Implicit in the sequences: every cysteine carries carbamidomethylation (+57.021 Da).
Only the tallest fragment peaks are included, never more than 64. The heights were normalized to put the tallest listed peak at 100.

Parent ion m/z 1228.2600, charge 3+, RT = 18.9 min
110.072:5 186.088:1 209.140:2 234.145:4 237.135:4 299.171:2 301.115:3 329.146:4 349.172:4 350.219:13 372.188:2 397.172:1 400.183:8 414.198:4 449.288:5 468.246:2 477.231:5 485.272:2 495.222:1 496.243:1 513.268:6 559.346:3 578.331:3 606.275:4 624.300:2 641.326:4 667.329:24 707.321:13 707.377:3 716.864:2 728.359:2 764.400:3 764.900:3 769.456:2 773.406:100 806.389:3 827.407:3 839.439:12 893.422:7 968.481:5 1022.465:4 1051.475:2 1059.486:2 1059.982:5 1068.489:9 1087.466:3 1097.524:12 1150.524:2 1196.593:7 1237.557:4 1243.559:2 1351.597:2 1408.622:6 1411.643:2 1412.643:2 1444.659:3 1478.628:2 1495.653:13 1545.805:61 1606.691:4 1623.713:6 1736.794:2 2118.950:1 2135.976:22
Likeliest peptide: NFYPREAKVQWKVDNALQSGNSQESVTEQDSK 0.99
Modifications: none | Calculated monoisotopic mass: 3681.7659 Da | Explained intensity: 32% | Backbone bonds with an ion: 16 of 31 | Stretches of unproven order: N1-K12, V13-A16, S31-K32
Annotated peaks: y2 (234.145), int(NAL) (299.171), int(DNA) (301.115), int(VDN) (329.146), y3 (349.172), int(VDNA) (400.183), int(DNAL) (414.198), y4 (477.231), y5 (606.275), y6 (707.321), y7 (806.389), y8 (893.422), y9 (1022.465), y20-H2O²⁺ (1059.486), y20-NH3²⁺ (1059.982), y20²⁺ (1068.489), y10 (1150.524), y11 (1237.557), y12 (1351.597), y13 (1408.622), y14-NH3 (1478.628), y14 (1495.653), y15-NH3 (1606.691), y15 (1623.713), y16 (1736.794), y20-NH3 (2118.950), y20 (2135.976)

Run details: Species of origin: Homo sapiens. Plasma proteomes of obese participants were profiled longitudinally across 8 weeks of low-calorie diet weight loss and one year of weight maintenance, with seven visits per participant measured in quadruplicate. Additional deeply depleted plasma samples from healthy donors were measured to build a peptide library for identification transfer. Conditions of this sample: material: blood plasma; clinical group: obesity; extract: undepleted plasma digest. Peptide fragmentation: HCD.